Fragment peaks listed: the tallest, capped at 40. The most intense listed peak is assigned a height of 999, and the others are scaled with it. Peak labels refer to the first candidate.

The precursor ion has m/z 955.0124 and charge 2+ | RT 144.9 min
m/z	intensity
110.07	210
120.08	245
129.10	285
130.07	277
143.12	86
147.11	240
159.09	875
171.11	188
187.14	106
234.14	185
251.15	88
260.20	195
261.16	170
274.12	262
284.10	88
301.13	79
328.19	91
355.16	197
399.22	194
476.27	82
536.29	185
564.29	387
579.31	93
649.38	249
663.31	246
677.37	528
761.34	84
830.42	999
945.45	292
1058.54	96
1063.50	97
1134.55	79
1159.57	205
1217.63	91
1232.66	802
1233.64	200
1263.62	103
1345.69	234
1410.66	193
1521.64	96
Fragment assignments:
147.11  y(1) +K
260.20  y(2) +L
579.31  y(5) +FGD
1232.66  y(12)
564.29  b(7)
677.37  b(8) +L
1217.63  b(14)
129.10  y(1)-18
649.38  a(8)
399.22  GLDI internal
110.07  imm H
120.08  imm F
Likeliest peptide: AGAVGAHLPASGLDIFGDLK [0.90]
Share of listed intensity explained: 37%
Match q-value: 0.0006
Species: Homo sapiens
Precursor neutral mass: 1908.010 Da
Stretches of unproven order: A1-H7, P9-D14, F16-D18

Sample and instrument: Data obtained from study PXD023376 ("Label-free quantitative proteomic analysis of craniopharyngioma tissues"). The sample material stems from Homo sapiens. Experimental condition: material: tumor tissue; clinical group: adamantinomatous craniopharyngioma. Protein cleavage by trypsin. Note that the data were acquired on Q Exactive Plus with HCD fragmentation.